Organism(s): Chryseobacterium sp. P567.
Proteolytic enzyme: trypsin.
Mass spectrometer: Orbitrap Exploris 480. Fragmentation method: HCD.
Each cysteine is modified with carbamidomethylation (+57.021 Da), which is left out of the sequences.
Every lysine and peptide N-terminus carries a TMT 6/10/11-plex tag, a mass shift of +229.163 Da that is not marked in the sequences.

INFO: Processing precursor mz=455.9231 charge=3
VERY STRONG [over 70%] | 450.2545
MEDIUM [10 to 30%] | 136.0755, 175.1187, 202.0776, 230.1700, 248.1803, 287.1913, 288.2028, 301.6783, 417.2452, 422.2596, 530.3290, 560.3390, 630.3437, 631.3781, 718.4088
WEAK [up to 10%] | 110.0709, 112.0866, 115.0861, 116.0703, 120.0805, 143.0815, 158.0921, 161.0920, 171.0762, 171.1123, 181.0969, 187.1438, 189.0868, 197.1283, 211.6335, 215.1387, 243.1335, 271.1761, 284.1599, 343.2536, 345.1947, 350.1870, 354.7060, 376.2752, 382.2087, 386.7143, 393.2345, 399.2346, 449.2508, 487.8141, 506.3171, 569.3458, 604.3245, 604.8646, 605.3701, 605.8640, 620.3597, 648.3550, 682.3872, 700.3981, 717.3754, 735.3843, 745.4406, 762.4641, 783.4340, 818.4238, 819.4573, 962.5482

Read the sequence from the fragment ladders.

Precursor (3+) at m/z 455.9231: neutral mass 1364.747 Da.

y ladder, read from the C-terminal end, beginning with water plus a proton (19.018):
y1 175.1187: +156.1009 = R
y2 288.2028: +113.0841 = L/I
y3 417.2452: +129.0424 = E
y4 530.3290: +113.0838 = L/I
y5 631.3781: +101.0491 = T
y6 718.4088: +87.0307 = S
y7 819.4573: +101.0485 = T
Going from the last y ion to the whole peptide (MH+): 546.30 = a gap, perhaps M + W, after taking off the terminal +229.16

b ions, from the N-terminus, starting at a proton (1.007):
b1 287.1913: +286.1840 = G with the terminal +229.16
b2 450.2545: +163.0632 = Y
b4 648.3550: +198.1005 = a gap, perhaps P + T
b5 735.3843: +87.0293 = S

Between the cleavages of b 450.2545 and y 819.4573, by the precursor mass: 97.05 = P

Assigned peptide GYPTSTLEIR, theoretical mass 1364.750 Da. Telling L from I takes more than these masses.

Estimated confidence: 99%
Assigned peaks:
b2: 450.2545
y2: 288.2028
a2: 422.2596
y6: 718.4088
y1: 175.1187
y4: 530.3290
y3: 417.2452
b1: 287.1913
y5: 631.3781
imm Y: 136.0755
b4-H2O: 630.3437
tag ion: 230.1700
y1-NH3: 158.0921
b4: 648.3550
b5-H2O: 717.3754
y2-NH3: 271.1761
int TL-CO: 187.1438
int LE: 243.1335
int TL: 215.1387
y7: 819.4573
b6-H2O: 818.4238
a4: 620.3597
y3-H2O: 399.2346
int TL-H2O: 197.1283
b5: 735.3843
imm R-NH3: 112.0866
int TS-H2O: 171.0762
y6-H2O: 700.3981
int TS: 189.0868
int TS-CO: 161.0920